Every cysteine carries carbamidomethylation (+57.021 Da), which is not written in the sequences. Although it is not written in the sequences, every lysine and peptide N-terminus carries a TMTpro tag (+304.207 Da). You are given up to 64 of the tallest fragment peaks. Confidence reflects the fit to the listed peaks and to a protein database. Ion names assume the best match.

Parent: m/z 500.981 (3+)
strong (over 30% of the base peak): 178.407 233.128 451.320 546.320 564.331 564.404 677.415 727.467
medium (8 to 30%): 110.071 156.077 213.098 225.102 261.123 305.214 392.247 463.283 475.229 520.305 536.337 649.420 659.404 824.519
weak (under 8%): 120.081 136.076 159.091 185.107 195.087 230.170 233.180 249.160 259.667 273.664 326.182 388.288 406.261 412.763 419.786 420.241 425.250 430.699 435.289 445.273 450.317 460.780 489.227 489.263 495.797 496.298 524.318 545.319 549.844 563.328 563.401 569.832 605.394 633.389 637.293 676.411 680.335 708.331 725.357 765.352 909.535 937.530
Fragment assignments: 136.076 -> immonium Y | 233.128 -> internal PY-CO | 261.123 -> internal PY | 305.214 -> whole tag | 392.247 -> b1 | 412.763 -> y4^2 | 435.289 -> a2 | 445.273 -> b2-H2O | 451.320 -> y1 | 463.283 -> b2 | 536.337 -> a3 | 546.320 -> b3-H2O | 564.331 -> b3 | 564.404 -> y2 | 649.420 -> a4 | 659.404 -> b4-H2O | 677.415 -> b4 | 727.467 -> y3 | 824.519 -> y4 | 909.535 -> a6 | 937.530 -> b6
Possible sequences: {"SATLPYIK": "99%"}
Theoretical neutral mass: 1499.9209 Da; Matched intensity: 72%; Organism: Homo sapiens; Order taken from the database: none

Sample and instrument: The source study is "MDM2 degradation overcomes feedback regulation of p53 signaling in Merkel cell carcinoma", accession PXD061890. The origin of the sample is Homo sapiens. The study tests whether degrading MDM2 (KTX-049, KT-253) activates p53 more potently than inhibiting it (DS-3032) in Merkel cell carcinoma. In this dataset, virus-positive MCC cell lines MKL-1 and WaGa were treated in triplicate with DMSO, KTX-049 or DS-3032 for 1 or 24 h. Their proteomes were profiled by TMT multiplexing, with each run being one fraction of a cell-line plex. Proteins were subjected to digestion with trypsin. Instrument used: Orbitrap Fusion Lumos. Fragmentation used: HCD.